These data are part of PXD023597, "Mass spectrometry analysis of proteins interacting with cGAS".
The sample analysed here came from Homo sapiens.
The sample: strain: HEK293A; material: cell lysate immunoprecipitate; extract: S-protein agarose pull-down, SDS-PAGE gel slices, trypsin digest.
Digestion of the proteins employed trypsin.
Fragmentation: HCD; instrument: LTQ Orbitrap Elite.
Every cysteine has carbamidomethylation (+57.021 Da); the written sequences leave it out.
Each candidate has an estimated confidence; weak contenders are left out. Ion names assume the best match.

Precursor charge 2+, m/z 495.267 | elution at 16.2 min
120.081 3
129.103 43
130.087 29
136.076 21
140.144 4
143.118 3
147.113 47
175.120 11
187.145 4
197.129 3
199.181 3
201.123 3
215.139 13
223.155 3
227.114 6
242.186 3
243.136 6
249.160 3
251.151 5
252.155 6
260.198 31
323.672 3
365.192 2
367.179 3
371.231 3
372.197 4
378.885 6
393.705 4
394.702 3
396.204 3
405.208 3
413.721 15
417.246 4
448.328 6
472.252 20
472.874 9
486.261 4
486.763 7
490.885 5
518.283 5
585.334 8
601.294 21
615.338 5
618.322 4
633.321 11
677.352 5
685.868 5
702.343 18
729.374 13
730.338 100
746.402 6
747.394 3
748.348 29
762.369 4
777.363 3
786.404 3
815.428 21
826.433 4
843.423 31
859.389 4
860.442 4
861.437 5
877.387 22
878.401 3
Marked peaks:
147.11: y1
260.20: y2
518.28: y4
746.40: y6
472.25: b4
601.29: b5
730.34: b6
843.42: b7
129.10: y1-H2O
130.09: y1-NH3
242.19: y2-H2O
371.23: y3-H2O
729.37: y6-NH3
365.19: y6-NH3++
227.11: b2-NH3
702.34: a6
815.43: a7
486.26: parent-H2O++
215.14: internal-EL-CO
243.14: internal-EL
Putative IDs:
  SRLDQ[Deamidated]ELK	very high, 99%
Mods: deamidation on Q5
Formula: C41H72N12O16
Matched intensity: 62%
Cleavages seen: 5 of 7
Protein: Small ribosomal subunit protein uS4 (RPS9, P46781)
Species: Homo sapiens
Observed mass: 988.519 Da
Order not fixed by the main ion series: S1-R2, L3-D4